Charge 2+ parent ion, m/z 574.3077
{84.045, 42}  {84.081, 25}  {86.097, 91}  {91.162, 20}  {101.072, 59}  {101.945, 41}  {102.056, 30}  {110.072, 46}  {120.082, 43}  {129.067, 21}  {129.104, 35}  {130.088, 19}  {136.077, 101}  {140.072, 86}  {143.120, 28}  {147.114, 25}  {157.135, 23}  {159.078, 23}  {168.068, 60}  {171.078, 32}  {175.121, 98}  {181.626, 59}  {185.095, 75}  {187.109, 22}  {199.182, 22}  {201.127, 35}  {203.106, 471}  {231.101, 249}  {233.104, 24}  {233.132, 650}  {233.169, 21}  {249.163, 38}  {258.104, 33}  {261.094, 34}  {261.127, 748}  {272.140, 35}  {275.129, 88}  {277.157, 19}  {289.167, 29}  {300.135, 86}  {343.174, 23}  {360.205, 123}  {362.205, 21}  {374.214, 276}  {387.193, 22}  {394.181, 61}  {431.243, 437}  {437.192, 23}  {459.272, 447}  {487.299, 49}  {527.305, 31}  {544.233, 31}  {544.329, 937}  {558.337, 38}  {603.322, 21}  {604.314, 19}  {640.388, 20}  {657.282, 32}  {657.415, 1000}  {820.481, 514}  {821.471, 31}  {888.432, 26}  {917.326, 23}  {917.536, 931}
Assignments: y1 at 175.121, y2 at 289.167, y3 at 360.205, y4 at 431.243, y5 at 544.329, y6 at 657.415, y7 at 820.481, y8 at 917.536, y8²⁺ at 459.272, b2 at 231.101, y2-NH3 at 272.140, y3-NH3 at 343.174, y5-NH3 at 527.305, y6-NH3 at 640.388, a2 at 203.106, int. PY-CO at 233.132, int. YI-CO at 249.163, int. PY at 261.127, int. YI at 277.157, int. PYI at 374.214, int. PYII at 487.299, int. PYIIA at 558.337, immonium E-H2O at 84.045, immonium L/I at 86.097, immonium E at 102.056, immonium Y at 136.077
ID: TEPYIIAANR
Match confidence: confident, 99%
Alternative assignments: none
Share of listed intensity explained: 84%
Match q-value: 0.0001
Specificity: one end was not made by the enzyme

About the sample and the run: The material is from Arabidopsis thaliana. Experimental condition: genotype: DCS3 overexpression (HA tag); treatment: immunoprecipitation bait DCS3 (HA tag). Cleavage enzyme: trypsin. The mass spectrometer used was Orbitrap Fusion, with HCD as the fragmentation method.